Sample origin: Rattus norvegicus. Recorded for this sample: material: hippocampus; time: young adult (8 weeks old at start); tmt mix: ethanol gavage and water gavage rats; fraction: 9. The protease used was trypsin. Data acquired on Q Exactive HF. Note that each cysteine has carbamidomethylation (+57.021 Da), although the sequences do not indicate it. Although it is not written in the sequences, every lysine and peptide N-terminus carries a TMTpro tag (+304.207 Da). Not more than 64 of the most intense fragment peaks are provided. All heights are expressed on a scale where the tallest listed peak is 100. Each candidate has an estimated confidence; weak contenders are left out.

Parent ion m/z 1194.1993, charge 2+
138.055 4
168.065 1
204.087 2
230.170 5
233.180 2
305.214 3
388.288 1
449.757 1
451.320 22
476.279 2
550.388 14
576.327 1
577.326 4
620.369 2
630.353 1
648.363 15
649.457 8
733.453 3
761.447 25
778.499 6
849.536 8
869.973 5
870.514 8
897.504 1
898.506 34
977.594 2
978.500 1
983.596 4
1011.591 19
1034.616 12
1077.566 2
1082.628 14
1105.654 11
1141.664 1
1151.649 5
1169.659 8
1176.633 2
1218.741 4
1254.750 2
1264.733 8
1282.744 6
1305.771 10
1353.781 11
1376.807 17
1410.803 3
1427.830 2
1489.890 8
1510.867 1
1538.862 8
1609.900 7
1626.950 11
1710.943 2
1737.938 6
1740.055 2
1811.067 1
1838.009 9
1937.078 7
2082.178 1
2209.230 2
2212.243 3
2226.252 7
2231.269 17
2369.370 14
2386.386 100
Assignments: 451.320 (y1), 550.388 (y2), 649.457 (y3), 778.499 (y4), 849.536 (y5), 977.594 (y6), 1034.616 (y7), 1105.654 (y8), 1218.741 (y9), 1305.771 (y10), 1376.807 (y11), 1489.890 (y12), 1626.950 (y13), 870.514 (y14^2+), 1811.067 (y15), 476.279 (b2), 577.326 (b3), 648.363 (b4), 761.447 (b5), 898.506 (b6), 1011.591 (b7), 1082.628 (b8), 1169.659 (b9), 1282.744 (b10), 1353.781 (b11), 1410.803 (b12), 1538.862 (b13), 1609.900 (b14), 869.973 (b15^2+), 1838.009 (b16), 1937.078 (b17), 630.353 (b4-H2O), 1151.649 (b9-H2O), 576.327 (b9-H2O^2+), 1264.733 (b10-H2O), 620.369 (a4), 733.453 (a5), 983.596 (a7), 1141.664 (a9), 1254.750 (a10), 1510.867 (a13), 305.214 (tag ion)
Putative peptide: GNTALHIASLAGQAEVVK (confidence 99%)
Monoisotopic mass: 2386.3829 Da | Precursor error: +0.5 ppm | Matched intensity: 66% | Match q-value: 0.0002 | Observed mass: 2386.384 Da